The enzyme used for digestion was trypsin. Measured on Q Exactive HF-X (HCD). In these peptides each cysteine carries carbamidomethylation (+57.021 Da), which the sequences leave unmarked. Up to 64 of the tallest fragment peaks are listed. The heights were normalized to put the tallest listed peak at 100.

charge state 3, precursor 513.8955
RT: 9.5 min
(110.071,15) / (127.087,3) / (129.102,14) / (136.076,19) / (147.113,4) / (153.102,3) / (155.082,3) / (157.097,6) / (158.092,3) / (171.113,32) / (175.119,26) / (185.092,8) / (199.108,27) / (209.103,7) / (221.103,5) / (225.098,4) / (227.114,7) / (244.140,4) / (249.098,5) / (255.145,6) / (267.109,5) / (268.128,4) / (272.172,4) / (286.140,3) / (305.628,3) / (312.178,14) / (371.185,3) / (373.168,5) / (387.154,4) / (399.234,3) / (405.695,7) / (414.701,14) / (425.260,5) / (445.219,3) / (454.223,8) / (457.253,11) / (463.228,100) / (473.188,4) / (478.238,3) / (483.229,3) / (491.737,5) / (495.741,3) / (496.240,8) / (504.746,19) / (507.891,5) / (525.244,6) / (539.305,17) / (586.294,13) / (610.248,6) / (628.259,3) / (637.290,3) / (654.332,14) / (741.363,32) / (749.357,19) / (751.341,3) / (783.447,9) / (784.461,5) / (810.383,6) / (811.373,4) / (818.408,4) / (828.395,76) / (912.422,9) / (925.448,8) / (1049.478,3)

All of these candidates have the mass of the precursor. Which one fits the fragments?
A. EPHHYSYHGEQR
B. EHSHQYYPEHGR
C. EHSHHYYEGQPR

C, which is EHSHHYYEGQPR.

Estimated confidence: very high, 99%
Interpreted peaks: 175.119 is y1; 272.172 is y2; 457.253 is y4; 586.294 is y5; 749.357 is y6; 912.422 is y7; 1049.478 is y8; 525.244 is y8^2+; 637.290 is y10^2+; 267.109 is b2; 628.259 is b5; 158.092 is y1-NH3; 255.145 is y2-NH3; 249.098 is b2-H2O; 473.188 is b4-H2O; 610.248 is b5-H2O; 305.628 is b5-H2O^2+; 507.891 is prec-H2O^3+; 110.071 is immonium H; 136.076 is immonium Y
Likely co-fragmented peptide: TPSSDNIHR/2 at m/z 513.75, with 199.108 is b2; 286.140 is b3; 312.178 is y2; 425.260 is y3; 539.305 is y4; 654.332 is y5; 741.363 is y6; 828.395 is y7; 925.448 is y8